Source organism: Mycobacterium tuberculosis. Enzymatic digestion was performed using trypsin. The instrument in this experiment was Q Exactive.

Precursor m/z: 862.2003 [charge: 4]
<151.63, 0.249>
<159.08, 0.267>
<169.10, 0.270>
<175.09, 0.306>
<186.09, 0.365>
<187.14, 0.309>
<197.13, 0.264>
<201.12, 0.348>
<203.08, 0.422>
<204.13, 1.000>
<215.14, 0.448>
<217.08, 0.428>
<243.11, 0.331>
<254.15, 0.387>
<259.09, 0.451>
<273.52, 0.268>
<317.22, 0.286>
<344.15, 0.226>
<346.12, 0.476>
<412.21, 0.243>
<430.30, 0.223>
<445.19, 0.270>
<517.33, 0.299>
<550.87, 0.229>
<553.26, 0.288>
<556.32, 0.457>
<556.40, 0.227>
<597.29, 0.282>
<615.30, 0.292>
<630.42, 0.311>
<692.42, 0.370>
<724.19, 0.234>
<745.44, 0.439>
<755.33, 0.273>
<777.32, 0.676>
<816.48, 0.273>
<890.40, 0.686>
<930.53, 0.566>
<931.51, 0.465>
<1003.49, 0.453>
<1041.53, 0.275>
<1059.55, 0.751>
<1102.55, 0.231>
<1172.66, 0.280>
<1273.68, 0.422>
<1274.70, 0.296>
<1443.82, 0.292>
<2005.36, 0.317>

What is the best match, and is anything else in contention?
AMLQDM(ox)AILTGGQVISEEVGLTLENADLSLLGK (probable)

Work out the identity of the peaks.
y2 at 204.13 | y10 at 1059.55 | b8 at 890.40 | b7 at 777.32 | y9 at 930.53 | SEE internal at 346.12 | b9 at 1003.49 | EE internal at 259.09 | LT internal at 215.14 | y7 at 745.44 | SE internal at 217.08 | b2 at 203.08 | y12 at 1273.68 | GQ internal at 186.09 | IS internal at 201.12 | GGQ internal at 243.11 | y6 at 630.42 | LT-CO internal at 187.14 | a2 at 175.09 | y5 at 517.33 | y14 at 1443.82 | y3 at 317.22 | y11 at 1172.66 | y8 at 816.48 | SEEV internal at 445.19 | TG internal at 159.08 | LT-H2O internal at 197.13 | TGGQ internal at 344.15 | y4 at 430.30

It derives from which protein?
Chaperonin GroEL 2 (groEL2, P9WPE7), residues 285 to 317.

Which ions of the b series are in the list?
b2, b7, b8 and b9.

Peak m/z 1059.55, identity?
The m/z 1059.55 peak is y10, meaning the last 10 residues (ENADLSLLGK), charge 1+.